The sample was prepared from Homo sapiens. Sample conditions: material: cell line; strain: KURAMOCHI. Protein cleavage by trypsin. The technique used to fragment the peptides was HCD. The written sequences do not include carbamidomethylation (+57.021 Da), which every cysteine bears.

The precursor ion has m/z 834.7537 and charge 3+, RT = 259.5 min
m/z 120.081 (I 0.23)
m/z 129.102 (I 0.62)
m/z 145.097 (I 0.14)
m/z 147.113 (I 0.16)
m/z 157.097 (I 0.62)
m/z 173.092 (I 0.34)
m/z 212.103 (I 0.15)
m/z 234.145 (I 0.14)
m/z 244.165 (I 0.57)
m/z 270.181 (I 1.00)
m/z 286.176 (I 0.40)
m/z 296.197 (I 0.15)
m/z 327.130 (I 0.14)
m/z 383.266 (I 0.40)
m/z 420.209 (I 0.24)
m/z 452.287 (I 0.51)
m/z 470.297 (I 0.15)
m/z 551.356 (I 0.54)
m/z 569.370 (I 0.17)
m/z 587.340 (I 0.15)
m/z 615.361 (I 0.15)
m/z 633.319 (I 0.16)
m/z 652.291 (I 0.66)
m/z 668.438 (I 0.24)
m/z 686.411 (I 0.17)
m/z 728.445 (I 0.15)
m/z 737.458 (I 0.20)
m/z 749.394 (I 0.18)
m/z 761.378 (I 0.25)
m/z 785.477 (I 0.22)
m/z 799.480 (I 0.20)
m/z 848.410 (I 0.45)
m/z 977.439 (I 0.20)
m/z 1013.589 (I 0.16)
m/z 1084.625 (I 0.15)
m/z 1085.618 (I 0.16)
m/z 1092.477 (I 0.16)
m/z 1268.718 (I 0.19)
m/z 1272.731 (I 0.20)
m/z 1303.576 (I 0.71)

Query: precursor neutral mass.
Taking the proton mass 1.00728 off the m/z and then multiplying by 3 gives 2501.239 Da.

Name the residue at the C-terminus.
Lysine, i.e. K.

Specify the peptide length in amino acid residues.
Peptide length = 24 residues.

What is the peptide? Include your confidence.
{"(carb)-ILLSVVSMLAEPNDESGANVDASK": "99%"}

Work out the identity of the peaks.
y1+ = 147.113, y2+ = 234.145, y4+ = 420.209, y6+ = 633.319, y8+ = 761.378, y9+ = 848.410, y11+ = 1092.477, y13+ = 1303.576, y13++ = 652.291, b1+ = 157.097, b2+ = 270.181, b3+ = 383.266, b4+ = 470.297, b5+ = 569.370, b6+ = 668.438, b4-H2O+ = 452.287, b5-H2O+ = 551.356, b7-H2O+ = 737.458, a1+ = 129.102, int. PN = 212.103, int. SVV = 286.176, int. PND = 327.130